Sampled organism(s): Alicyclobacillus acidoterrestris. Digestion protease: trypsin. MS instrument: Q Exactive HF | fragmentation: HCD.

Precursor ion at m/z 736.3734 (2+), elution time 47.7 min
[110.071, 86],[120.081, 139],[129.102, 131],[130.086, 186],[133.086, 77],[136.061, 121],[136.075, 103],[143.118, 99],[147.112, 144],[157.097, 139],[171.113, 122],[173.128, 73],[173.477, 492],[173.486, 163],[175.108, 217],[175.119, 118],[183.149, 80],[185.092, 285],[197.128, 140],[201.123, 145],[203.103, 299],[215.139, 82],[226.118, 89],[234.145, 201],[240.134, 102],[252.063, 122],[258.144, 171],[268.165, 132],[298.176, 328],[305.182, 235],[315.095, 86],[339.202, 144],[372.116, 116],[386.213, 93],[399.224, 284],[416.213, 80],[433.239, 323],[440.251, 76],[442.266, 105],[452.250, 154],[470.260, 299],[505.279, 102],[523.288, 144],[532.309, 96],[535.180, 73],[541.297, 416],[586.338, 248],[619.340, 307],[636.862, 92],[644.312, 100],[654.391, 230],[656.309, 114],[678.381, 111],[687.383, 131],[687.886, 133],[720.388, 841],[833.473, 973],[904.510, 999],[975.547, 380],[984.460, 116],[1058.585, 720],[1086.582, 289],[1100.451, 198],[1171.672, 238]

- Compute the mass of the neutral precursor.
  Subtract 1.00728 from the m/z and multiply the result by 2: 1470.732 Da.

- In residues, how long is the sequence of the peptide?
  The peptide is 14 residues long.

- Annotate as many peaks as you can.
  147.11 [y1 +K], 234.15 [y2 +S], 305.18 [y3 +A], 433.24 [y4 +Q], 532.31 [y5 +V], 619.34 [y6 +S], 720.39 [y7 +T], 833.47 [y8 +I], 904.51 [y9 +A], 975.55 [y10 +A], 203.10 [b2 +TT], 129.10 [y1-H2O], 130.09 [y1-NH3], 416.21 [y4-NH3], 1058.59 [y11-H3PO4], 1171.67 [y12-H3PO4], 586.34 [y12-H3PO4 2+], 636.86 [y13-H3PO4 2+], 185.09 [b2-H2O], 298.18 [b3-H2O], 399.22 [b4-H3PO4], 470.26 [b5-H3PO4], 541.30 [b6-H3PO4], 175.11 [a2], 687.38 [precursor-H3PO4 2+], 197.13 [int TL-H2O], 215.14 [int TL], 687.89 [precursor-H3PO4 2+ M+1]

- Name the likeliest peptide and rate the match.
  TTLT(ph)AAITSVQASK - 0.99